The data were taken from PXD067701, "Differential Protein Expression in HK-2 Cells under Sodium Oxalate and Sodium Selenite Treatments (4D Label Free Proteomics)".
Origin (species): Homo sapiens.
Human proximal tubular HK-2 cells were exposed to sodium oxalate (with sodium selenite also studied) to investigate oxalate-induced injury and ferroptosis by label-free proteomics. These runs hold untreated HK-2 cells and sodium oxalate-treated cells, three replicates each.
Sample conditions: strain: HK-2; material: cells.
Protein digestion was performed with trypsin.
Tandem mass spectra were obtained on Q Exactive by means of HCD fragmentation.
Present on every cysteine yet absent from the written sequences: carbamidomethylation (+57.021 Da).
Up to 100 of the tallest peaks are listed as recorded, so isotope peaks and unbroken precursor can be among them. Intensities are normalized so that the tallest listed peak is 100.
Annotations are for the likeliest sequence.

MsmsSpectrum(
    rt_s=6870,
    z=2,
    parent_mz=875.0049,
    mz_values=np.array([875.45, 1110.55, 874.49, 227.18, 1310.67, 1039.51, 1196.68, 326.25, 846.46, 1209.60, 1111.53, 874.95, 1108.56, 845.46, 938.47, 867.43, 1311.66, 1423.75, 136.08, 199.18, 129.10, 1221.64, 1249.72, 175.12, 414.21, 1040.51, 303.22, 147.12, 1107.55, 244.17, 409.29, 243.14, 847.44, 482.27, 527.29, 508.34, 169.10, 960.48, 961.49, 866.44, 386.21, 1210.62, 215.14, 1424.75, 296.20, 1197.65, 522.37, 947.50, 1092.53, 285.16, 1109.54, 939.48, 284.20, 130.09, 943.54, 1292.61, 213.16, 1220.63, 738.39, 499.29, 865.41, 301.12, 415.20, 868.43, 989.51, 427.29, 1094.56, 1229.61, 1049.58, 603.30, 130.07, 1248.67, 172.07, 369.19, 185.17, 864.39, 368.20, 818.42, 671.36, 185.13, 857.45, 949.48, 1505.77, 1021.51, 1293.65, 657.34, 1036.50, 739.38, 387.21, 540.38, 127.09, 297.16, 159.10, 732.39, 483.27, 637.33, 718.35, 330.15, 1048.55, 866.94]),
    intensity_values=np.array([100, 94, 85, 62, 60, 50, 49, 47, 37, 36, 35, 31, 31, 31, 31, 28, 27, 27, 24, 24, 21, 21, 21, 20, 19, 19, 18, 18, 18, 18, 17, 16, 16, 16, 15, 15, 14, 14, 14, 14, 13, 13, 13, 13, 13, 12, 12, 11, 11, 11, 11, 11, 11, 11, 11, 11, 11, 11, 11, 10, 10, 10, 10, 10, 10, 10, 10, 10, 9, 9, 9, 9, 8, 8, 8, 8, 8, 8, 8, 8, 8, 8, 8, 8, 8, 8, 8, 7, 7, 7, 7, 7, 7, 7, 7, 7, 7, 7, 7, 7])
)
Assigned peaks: 175.12 y1, 637.33 y5, 738.39 y6, 867.43 y7, 938.47 y8, 1039.51 y9, 1110.55 y10, 1310.67 y12, 1423.75 y13, 227.18 b2, 326.25 b3, 540.38 b5, 1021.51 y9-H2O, 1092.53 y10-H2O, 1293.65 y12-NH3, 522.37 b5-H2O, 199.18 a2, 427.29 LVIT internal, 136.08 Imm-Y, 868.43 y7 13C, 939.48 y8 13C, 1040.51 y9 13C, 1424.75 y13 13C
Best candidate: LLVITVATAETEGYLR, confident, 99%
Modifications: none
Molecular formula: C79H133N19O25
Precursor mass error: +13.3 ppm
Cleavages seen: 11 of 15
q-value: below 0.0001
Protein match: Multifunctional procollagen lysine hydroxylase and glycosyltransferase LH3 (PLOD3, O60568)
Residues: 39-54
Taxon: Homo sapiens
Order taken from the database: E12-L15